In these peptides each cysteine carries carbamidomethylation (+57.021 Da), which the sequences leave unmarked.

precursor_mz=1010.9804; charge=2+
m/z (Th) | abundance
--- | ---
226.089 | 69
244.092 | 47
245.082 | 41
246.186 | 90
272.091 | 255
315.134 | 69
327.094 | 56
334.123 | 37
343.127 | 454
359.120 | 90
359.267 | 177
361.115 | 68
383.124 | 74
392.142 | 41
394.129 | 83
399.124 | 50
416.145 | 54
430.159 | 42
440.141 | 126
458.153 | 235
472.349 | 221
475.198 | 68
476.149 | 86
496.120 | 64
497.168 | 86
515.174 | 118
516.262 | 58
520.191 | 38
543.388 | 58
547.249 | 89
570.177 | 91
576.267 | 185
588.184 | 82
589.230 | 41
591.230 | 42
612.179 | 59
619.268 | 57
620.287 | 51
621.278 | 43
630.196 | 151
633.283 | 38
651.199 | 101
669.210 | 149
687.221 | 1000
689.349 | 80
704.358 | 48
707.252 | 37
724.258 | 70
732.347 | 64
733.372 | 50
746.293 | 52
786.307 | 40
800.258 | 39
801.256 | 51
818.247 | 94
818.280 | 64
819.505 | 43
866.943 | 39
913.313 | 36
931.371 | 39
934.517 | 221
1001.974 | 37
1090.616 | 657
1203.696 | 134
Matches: {"(+27.99)-AGDADGDGMLGLDEFAVLVK": "90%"}
Chemical formula: C87H137N21O32S | Calculated monoisotopic mass: 2019.9459 Da | Share of listed intensity explained: 58% | Bonds covered: 10 of 19 | Order not shown by the fragments: A1-D3, G11-V17, V19-K20
Fragment ions: {"687.221": "b8", "1090.616": "y10", "343.127": "b4", "272.091": "b3", "458.153": "b5", "359.267": "y3", "630.196": "b7", "669.210": "b8-H2O", "1203.696": "y11", "440.141": "b5-H2O", "515.174": "b6", "818.247": "b9", "359.120": "internal GDAD", "246.186": "y2", "497.168": "b6-H2O", "612.179": "b7-H2O", "244.092": "a3", "430.159": "a5", "800.258": "b9-H2O", "866.943": "y17-NH3^2", "1001.974": "precursor-H2O^2"}

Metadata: Proteins were proteolysed with trypsin. MS/MS acquired on timsTOF Pro.